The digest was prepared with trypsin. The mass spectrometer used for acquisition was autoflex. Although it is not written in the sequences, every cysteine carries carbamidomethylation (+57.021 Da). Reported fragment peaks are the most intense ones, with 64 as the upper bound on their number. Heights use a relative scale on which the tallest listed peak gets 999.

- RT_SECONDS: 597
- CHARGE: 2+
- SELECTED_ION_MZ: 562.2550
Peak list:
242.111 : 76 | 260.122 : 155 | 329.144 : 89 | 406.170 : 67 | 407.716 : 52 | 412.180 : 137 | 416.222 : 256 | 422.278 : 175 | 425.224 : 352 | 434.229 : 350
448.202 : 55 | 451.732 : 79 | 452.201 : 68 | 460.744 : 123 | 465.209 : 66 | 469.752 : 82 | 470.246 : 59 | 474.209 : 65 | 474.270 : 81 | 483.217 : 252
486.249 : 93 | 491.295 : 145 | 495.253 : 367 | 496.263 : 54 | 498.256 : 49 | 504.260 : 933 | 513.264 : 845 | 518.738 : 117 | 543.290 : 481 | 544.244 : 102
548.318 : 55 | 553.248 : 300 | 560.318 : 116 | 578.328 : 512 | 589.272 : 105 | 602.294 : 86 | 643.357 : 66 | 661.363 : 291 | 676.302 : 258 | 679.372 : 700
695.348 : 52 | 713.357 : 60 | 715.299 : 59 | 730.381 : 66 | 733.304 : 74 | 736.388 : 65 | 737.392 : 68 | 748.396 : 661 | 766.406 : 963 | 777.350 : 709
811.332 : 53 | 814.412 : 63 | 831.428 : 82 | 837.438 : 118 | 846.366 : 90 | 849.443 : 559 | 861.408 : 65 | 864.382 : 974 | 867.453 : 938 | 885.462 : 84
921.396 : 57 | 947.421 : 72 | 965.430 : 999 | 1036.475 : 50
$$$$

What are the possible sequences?
SATSTSS(ph)FKK
Conf.: 98%

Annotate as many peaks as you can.
422.278 y3+ | 589.272 y4+ | 676.302 y5+ | 777.350 y6+ | 864.382 y7+ | 965.430 y8+ | 483.217 y8++ | 1036.475 y9+ | 518.738 y9++ | 260.122 b3+ | 448.202 b5+ | 491.295 y4-H3PO4+ | 578.328 y5-H3PO4+ | 679.372 y6-H3PO4+ | 766.406 y7-H3PO4+ | 846.366 y7-H2O+ | 867.453 y8-H3PO4+ | 947.421 y8-H2O+ | 434.229 y8-H3PO4++ | 474.209 y8-H2O++ | 469.752 y9-H3PO4++ | 242.111 b3-H2O+ | 329.144 b4-H2O+ | 513.264 p-H3PO4++ | 553.248 p-H2O++

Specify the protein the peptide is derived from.
Ceramide transfer protein (CERT1, Q9Y5P4), residues 144 to 153.

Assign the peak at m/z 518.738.
Identity of m/z 518.738: y9++ - the last 9 residues (ATSTSSFKK), charge 2+.

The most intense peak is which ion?
The peak at m/z 965.430 comes from y8+, that is, the last 8 residues (TSTSSFKK), charge 1+.